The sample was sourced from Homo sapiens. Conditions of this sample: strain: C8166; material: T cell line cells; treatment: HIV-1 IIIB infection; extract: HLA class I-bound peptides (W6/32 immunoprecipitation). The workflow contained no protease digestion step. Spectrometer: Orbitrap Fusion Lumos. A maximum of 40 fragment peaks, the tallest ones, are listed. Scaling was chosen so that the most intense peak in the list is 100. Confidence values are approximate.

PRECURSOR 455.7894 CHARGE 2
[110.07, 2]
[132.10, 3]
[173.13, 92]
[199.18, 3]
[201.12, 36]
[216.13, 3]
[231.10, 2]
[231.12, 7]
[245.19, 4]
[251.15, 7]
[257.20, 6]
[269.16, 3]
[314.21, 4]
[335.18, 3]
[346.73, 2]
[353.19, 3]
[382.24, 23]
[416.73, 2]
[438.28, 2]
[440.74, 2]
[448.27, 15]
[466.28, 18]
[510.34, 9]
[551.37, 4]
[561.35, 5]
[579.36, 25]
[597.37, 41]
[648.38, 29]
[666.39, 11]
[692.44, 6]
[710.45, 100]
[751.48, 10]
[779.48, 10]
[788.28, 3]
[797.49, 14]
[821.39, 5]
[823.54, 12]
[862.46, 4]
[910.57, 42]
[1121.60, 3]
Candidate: SLLSKHLL, probability 99%
PTMs: none | Monoisotopic mass: 909.5648 Da | Intensity explained: 86% | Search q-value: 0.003 | Protein: Cell division control protein 45 homolog (CDC45, O75419) | Precursor neutral mass: 909.564 Da | Residues whose order the peaks leave open: none
Identified fragments:
[110.07, 2] = imm(H)
[132.10, 3] = y1
[173.13, 92] = a2
[199.18, 3] = ?
[201.12, 36] = b2
[216.13, 3] = int(SK)
[231.10, 2] = ?
[231.12, 7] = ?
[245.19, 4] = y2
[251.15, 7] = int(HL)
[257.20, 6] = ?
[269.16, 3] = ?
[314.21, 4] = b3
[335.18, 3] = int(SKH-H2O)
[346.73, 2] = y6-H2O 2+
[353.19, 3] = int(SKH)
[382.24, 23] = y3
[416.73, 2] = ?
[438.28, 2] = ?
[440.74, 2] = ?
[448.27, 15] = ?
[466.28, 18] = int(LSKH)
[510.34, 9] = y4
[551.37, 4] = ?
[561.35, 5] = ?
[579.36, 25] = y5-H2O
[597.37, 41] = y5
[648.38, 29] = b6-H2O
[666.39, 11] = b6
[692.44, 6] = y6-H2O
[710.45, 100] = y6
[751.48, 10] = a7
[779.48, 10] = b7
[788.28, 3] = ?
[797.49, 14] = ?
[821.39, 5] = ?
[823.54, 12] = y7
[862.46, 4] = ?
[910.57, 42] = precursor
[1121.60, 3] = ?